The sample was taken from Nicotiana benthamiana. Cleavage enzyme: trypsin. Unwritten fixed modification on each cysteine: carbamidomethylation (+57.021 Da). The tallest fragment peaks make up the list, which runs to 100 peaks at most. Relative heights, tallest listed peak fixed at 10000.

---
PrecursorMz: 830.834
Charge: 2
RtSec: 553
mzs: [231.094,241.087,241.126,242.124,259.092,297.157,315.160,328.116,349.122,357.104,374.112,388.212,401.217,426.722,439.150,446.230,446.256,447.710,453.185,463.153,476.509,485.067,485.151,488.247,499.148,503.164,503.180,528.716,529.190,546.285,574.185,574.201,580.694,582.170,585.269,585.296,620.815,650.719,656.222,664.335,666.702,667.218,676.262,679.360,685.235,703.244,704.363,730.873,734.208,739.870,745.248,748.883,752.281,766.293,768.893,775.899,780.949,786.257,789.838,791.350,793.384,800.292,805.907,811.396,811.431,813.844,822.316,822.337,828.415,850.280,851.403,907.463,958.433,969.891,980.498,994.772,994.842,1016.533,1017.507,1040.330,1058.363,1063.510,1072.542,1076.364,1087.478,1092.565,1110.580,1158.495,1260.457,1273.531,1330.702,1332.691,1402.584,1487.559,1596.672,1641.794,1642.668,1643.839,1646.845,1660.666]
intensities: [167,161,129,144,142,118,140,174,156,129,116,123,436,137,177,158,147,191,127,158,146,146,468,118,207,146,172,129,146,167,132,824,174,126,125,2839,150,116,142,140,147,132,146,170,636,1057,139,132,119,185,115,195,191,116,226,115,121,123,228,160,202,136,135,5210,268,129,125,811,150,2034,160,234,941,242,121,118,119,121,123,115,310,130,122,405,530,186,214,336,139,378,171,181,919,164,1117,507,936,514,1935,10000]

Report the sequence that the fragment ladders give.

The precursor ion at m/z 830.834 carries charge 2+, so its neutral mass is 1659.653 Da.

y ions: C-terminus first, starting mass water plus a proton (19.018):
y(n) 401.217: +382.199 = a stretch that the mass alone does not identify
y(n) 488.247: +87.030 = S
y(n) 585.296: +97.049 = P
y(n) 811.396: +226.100 = a gap that could be E + P
y(n) 958.433: +147.037 = M(+15.99)
y(n) 1087.478: +129.045 = E
y(n) 1273.531: +186.053 = a gap that could be A + D, or E + G
y(n) 1402.584: +129.053 = E
Taking the last y ion from MH+ leaves 258.08 = possibly E + E

b ions, from the N-terminus, starting at a proton (1.007):
b2 259.092: +258.085 = possibly E + E
b4 503.164: +244.072 = a gap that could be D + E, or M(+15.99) + P
b5 574.201: +71.037 = A
b6 703.244: +129.043 = E
b7 850.280: +147.036 = M(+15.99)
b9 1076.364: +226.084 = a gap that could be E + P
b11 1260.457: +184.093 = a gap that could be P + S
From the last b ion up to MH+ less water: 382.19 = a stretch that the mass alone does not identify

Across the two ladders, b 503.164 to the complement of y 1273.531: 115.03 = D

So far the sequence reads {258.085}EDAEM[+15.9949]{226.084}PS{382.199}, with masses in place of the unread parts.

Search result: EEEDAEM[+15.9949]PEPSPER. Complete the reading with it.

The gap of 258.085 is EE, calculated 258.085.
The gap of 226.084 is PE, calculated 226.095.
The gap of 382.199 is PER, calculated 382.196.
Peptide mass: 1659.657 Da (calculated).

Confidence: confident, 99%
Fragment matches: 401.22 y3 | 488.25 y4 | 585.30 y5 | 811.40 y7 | 958.43 y8 | 1087.48 y9 | 1273.53 y11 | 1402.58 y12 | 259.09 b2 | 503.16 b4 | 574.20 b5 | 703.24 b6 | 850.28 b7 | 1076.36 b9 | 1260.46 b11 | 793.38 y7-18 | 485.15 b4-18 | 685.24 b6-18 | 1058.36 b9-18 | 231.09 a2 | 822.32 parent-17^2+ | 1660.67 parent | 463.15 internal DAEM[+15.9949] | 503.18 internal EM[+15.9949]PE